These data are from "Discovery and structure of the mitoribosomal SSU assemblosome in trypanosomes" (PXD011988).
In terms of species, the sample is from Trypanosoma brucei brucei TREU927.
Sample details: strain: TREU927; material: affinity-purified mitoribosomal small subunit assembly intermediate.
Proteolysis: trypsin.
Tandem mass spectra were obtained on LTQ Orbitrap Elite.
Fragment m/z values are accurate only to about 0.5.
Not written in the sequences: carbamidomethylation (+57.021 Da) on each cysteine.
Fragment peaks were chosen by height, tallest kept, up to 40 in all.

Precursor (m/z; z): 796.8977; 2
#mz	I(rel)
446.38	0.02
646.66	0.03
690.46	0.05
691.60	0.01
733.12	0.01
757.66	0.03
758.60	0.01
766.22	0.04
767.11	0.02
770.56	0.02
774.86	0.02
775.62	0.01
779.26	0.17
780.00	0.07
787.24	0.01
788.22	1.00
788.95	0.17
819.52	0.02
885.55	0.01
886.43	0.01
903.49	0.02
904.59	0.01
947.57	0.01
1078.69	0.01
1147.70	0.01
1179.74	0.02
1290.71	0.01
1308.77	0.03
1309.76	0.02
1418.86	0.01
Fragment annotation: 446.38 [y4+]; 690.46 [y6+ +ML]; 1308.77 [y11+]; 903.49 [b7+]; 1290.71 [y11-H2O+]; 788.22 [precursor-H2O++]; 691.60 [y6+ M+1]; 904.59 [b7+ M+1]; 1309.76 [y11+ M+1]
Matches:
* QRETMQEMLGLTR (0.99)
Modifications: none
Error: -0.1 ppm
Intensity explained: 61%
Order not shown by the fragments: Q1-R2, E3-E7, M8-L9, G10-R13